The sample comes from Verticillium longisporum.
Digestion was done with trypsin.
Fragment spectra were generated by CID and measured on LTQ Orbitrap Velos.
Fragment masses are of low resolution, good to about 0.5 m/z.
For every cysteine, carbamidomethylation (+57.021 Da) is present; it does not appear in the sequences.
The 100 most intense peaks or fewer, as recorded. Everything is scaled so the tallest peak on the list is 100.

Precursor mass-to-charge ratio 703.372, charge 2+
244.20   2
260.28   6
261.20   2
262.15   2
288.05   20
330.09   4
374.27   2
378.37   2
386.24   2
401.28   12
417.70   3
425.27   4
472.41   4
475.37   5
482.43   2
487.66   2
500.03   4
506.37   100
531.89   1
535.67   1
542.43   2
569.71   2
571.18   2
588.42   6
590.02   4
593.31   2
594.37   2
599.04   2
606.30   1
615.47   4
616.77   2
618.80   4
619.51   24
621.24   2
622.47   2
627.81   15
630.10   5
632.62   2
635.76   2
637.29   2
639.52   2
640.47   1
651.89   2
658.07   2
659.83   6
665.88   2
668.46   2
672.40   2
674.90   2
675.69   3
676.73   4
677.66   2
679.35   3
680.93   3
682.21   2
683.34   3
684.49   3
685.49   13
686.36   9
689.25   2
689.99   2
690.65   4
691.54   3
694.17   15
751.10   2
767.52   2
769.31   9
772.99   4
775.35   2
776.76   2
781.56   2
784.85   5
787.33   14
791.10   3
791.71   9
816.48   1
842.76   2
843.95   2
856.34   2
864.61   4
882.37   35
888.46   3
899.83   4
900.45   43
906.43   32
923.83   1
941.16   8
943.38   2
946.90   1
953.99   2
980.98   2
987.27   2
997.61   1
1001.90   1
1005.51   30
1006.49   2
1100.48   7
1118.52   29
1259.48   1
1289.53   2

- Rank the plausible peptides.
  TWLVDTALPFDK [almost certain, 99%]

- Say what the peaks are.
  244.20 = y2-18, 262.15 = y2, 288.05 = b2, 401.28 = b3, 472.41 = a4, 506.37 = y4, 615.47 = b5, 619.51 = y5, 694.17 = p-18^2+, 769.31 = b7-18, 787.33 = b7, 882.37 = b8-18, 888.46 = y8-18, 900.45 = b8, 906.43 = y8, 1005.51 = y9, 1006.49 = y9 13C, 1118.52 = y10

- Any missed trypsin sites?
  Zero missed sites.

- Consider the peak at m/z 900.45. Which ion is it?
  What appears at m/z 900.45 is b8, namely the first 8 residues (TWLVDTAL), charge 1+.

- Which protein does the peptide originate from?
  Acetylesterase like protein (HYQ45_003529, A0A8I2ZVF0), residues 255 to 266; the same sequence is also encoded elsewhere (other genes: 4).